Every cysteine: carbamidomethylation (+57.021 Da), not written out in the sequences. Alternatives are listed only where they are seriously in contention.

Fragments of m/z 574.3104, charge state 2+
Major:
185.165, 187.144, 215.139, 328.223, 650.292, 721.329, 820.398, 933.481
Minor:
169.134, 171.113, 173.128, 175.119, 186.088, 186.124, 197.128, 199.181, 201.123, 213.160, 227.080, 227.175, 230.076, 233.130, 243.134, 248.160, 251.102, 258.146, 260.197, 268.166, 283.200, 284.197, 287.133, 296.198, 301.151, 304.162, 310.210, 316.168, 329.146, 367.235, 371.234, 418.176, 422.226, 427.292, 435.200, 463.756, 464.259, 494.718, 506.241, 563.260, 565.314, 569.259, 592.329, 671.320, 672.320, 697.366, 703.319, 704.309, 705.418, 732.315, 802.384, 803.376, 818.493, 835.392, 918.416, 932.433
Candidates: {"TIIVASGAMER": "99%"}
Molecular formula: C48H86N14O16S | Explained intensity: 88% | Bond coverage: 9 of 10 | Organism: Aquifex aeolicus | Observed mass: 1146.606 Da | Residues whose order the peaks leave open: T1-I2
Peaks accounted for: y1 175.119, y2 304.162, y3 435.200, y4 506.241, y5 563.260, y6 650.292, y7 721.329, y8 820.398, y9 933.481, b2 215.139, b3 328.223, b4 427.292, y2-NH3 287.133, y3-NH3 418.176, y7-H2O 703.319, y7-NH3 704.309, y8-H2O 802.384, y8-NH3 803.376, b2-H2O 197.128, b3-H2O 310.210, a2 187.144, internal VA 171.113, internal IV-CO 185.165, internal II-CO 199.181, internal IV 213.160, internal II 227.175, internal VAS 258.146, internal IVA 284.197

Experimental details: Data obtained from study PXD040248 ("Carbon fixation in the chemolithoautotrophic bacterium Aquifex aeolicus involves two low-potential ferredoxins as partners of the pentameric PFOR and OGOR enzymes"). The sample was obtained from Aquifex aeolicus. The sample: strain: VF5; material: cells; medium: SME mineral medium with thiosulfate under H2/CO2; time: late exponential phase; extract: total protein extract (5% SDS), S-Trap digestion. Enzyme: trypsin. Acquisition details: instrument Q Exactive, fragmentation HCD.